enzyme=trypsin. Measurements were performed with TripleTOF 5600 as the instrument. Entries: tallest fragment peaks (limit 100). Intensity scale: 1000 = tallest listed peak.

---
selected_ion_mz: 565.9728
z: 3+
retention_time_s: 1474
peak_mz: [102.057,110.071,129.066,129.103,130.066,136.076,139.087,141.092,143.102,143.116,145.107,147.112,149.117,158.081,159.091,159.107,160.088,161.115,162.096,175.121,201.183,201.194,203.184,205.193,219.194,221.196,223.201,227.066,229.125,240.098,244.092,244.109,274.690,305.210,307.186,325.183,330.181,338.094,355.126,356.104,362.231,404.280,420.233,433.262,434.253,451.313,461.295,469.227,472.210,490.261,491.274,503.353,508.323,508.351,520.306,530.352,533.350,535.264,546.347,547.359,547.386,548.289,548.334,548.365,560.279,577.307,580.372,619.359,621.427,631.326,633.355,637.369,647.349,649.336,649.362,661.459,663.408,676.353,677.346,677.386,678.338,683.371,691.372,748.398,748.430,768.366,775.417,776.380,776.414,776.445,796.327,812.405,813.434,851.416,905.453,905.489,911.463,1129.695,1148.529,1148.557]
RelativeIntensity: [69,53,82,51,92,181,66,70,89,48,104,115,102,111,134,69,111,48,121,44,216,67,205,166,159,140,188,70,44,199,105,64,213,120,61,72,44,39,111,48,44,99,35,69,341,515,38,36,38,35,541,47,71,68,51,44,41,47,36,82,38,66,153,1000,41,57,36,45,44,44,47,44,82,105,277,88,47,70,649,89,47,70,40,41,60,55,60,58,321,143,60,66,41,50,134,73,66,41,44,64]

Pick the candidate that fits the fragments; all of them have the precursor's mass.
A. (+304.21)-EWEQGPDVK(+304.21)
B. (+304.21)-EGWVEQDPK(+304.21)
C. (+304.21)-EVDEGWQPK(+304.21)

Option B.

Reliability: 0.99
Peak labels: y1 = 451.313; y2 = 548.365; y2^2 = 274.690; y3 = 663.408; b1 = 434.253; b2 = 491.274; b3 = 677.346; b4 = 776.414; b5 = 905.453; b7 = 1148.557; y2-H2O = 530.352; a3 = 649.362; W immonium = 159.091; cleaved tag = 305.210